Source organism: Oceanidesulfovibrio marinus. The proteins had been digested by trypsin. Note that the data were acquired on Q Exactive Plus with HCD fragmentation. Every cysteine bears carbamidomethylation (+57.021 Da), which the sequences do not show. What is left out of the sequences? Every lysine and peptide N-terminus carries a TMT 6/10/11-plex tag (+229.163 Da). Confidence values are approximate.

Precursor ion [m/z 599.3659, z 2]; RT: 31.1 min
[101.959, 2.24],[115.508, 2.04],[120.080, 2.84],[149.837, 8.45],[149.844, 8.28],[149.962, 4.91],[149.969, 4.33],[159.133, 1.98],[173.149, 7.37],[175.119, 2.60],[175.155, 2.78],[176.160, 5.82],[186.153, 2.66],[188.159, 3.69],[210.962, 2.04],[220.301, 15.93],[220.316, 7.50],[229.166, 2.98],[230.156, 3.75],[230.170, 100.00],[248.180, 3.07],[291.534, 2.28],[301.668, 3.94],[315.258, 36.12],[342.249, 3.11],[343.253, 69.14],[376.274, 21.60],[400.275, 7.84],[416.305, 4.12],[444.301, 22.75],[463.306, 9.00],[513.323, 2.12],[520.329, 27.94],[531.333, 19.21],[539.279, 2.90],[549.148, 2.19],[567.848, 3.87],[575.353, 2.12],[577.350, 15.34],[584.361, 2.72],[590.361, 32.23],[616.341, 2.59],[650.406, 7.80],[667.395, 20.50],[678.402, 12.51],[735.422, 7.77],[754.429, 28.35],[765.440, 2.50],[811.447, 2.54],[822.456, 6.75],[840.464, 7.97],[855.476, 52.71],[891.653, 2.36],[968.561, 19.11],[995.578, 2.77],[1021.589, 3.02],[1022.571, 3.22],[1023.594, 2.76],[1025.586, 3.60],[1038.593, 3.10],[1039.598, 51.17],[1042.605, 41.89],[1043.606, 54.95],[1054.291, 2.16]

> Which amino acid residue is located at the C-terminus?
K, that is, lysine.

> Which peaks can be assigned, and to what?
376.27 (y1 +K) | 463.31 (y2 +S) | 520.33 (y3 +G) | 667.40 (y4 +F) | 754.43 (y5 +S) | 855.48 (y6 +T) | 343.25 (b1 +L) | 444.30 (b2 +T) | 531.33 (b3 +S) | 678.40 (b4 +F) | 735.42 (b5 +G) | 822.46 (b6 +S) | 513.32 (b3-H2O) | 315.26 (a1) | 416.31 (a2) | 650.41 (a4) | 590.36 (precursor-H2O^2) | 120.08 (Imm-F) | 230.17 (intact tag)

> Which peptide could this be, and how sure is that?
LTSFGSK, very strong, 99%

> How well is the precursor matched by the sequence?
+0.1 ppm, based on a calculated m/z of 599.3658.

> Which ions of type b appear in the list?
b1, b2, b3, b4, b5 and b6.

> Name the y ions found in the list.
y1, y2, y3, y4, y5 and y6.